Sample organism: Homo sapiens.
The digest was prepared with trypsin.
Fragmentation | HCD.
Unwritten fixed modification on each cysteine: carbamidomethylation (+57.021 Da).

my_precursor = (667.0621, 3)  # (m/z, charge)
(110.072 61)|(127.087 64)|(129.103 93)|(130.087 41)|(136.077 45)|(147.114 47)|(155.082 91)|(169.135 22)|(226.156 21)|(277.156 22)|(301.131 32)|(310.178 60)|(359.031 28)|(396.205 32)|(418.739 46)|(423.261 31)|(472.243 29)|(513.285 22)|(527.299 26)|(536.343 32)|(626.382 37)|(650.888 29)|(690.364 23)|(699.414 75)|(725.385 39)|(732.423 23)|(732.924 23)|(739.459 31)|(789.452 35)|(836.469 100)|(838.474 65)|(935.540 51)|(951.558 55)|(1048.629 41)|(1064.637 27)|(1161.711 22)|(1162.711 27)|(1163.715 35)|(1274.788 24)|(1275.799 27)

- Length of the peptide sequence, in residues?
  It has 17 residues.

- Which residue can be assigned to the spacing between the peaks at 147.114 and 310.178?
  gap=163.064; residue=tyrosine (Y); residue mass=163.063

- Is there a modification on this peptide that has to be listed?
  None.

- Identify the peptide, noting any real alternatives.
  GPVDEKVIILVHYLLYK
Match confidence: 0.99

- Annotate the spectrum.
  y6 = 836.469, y1-18 = 129.103, b2 = 155.082, y5 = 699.414, b8 = 838.474, a2 = 127.087, immonium H = 110.072, y2 = 310.178, b9 = 951.558, y7 = 935.540, y1 = 147.114, y6(2+) = 418.739, immonium Y = 136.077, y1-17 = 130.087, y8 = 1048.629, b7 = 725.385, b11 = 1163.715, y4 = 536.343, HY internal = 301.131, y3 = 423.261, VDEK internal = 472.243, b12(2+) = 650.888, y9 M+1 = 1162.711, y10 M+1 = 1275.799, b10 = 1064.637, HYLL internal = 527.299, y10 = 1274.788, b13(2+) M+1 = 732.924, b13(2+) = 732.423, YL internal = 277.156, y9 = 1161.711, LVHY internal = 513.285, a3 = 226.156

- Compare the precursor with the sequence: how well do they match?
  A theoretical m/z of 667.0591 puts the error at +4.5 ppm.

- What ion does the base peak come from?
  The ion y6 gives the peak at m/z 836.469; it corresponds to the last 6 residues (HYLLYK), charge 1+.